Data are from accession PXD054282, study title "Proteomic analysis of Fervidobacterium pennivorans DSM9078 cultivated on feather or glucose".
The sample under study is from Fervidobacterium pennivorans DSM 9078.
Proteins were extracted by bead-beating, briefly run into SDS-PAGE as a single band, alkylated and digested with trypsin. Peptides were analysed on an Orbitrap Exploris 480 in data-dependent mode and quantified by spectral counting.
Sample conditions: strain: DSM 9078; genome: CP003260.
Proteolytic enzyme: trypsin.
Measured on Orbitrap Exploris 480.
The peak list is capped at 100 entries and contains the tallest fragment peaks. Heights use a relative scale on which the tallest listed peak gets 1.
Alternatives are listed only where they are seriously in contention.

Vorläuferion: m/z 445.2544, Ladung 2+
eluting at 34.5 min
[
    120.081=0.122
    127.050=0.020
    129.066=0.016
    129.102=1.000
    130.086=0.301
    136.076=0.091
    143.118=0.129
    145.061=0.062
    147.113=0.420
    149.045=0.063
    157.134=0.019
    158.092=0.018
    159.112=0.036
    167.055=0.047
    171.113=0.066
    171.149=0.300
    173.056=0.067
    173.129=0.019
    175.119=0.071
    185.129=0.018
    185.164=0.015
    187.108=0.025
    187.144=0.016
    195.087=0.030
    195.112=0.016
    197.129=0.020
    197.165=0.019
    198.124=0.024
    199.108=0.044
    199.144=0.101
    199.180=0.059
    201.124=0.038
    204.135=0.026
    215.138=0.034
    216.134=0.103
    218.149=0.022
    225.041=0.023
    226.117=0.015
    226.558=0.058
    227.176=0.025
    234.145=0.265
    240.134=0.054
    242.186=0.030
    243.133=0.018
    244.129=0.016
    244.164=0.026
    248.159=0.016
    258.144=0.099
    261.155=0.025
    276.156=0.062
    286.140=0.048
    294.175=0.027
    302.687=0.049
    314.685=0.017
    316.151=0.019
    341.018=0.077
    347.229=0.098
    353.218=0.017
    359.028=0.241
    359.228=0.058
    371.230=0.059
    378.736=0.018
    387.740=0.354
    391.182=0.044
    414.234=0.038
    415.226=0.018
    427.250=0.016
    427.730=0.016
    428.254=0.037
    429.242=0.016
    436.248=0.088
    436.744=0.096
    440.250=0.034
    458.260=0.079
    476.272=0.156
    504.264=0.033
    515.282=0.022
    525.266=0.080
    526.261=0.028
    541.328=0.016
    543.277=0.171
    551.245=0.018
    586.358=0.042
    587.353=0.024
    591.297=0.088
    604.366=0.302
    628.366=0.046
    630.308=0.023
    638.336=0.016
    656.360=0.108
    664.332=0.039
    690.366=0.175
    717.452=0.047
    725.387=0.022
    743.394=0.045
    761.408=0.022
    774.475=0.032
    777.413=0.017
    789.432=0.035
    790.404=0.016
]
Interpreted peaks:
m/z 129.102: y1-H2O
m/z 130.086: y1-NH3
m/z 143.118: int. GL-CO
m/z 145.061: a2
m/z 147.113: y1
m/z 171.113: int. GL
m/z 173.056: b2
m/z 173.129: int. IS-CO
m/z 199.108: b4-NH3++
m/z 201.124: int. IS
m/z 215.138: int. EI-CO
m/z 216.134: y2-H2O
m/z 234.145: y2
m/z 242.186: int. LK
m/z 243.133: int. EI
m/z 258.144: a3
m/z 286.140: b3
m/z 294.175: y5-NH3++
m/z 302.687: y5++
m/z 347.229: y3
m/z 353.218: int. LKE-H2O
m/z 359.228: y6++
m/z 371.230: int. LKE
m/z 378.736: y7-H2O++
m/z 387.740: y7++
m/z 414.234: b4
m/z 428.254: int. GLKE
m/z 436.248: precursor-H2O++
m/z 436.744: precursor-NH3++
m/z 458.260: y4-H2O
m/z 476.272: y4
m/z 515.282: a5
m/z 525.266: b5-H2O
m/z 543.277: b5
m/z 586.358: y5-H2O
m/z 604.366: y5
m/z 628.366: a6
m/z 656.360: b6
m/z 717.452: y6
m/z 725.387: b7-H2O
m/z 743.394: b7
m/z 774.475: y7
Best hit: DGLKEISK
Certainty: secure
Formula: C38H68N10O14
Calculated monoisotopic mass: 888.4916 Da
Precursor error: +2.9 ppm
Backbone bonds with an ion: 7 of 7
Species: Fervidobacterium pennivorans
Measured neutral mass: 888.494 Da
Cleavage: one end was not made by the enzyme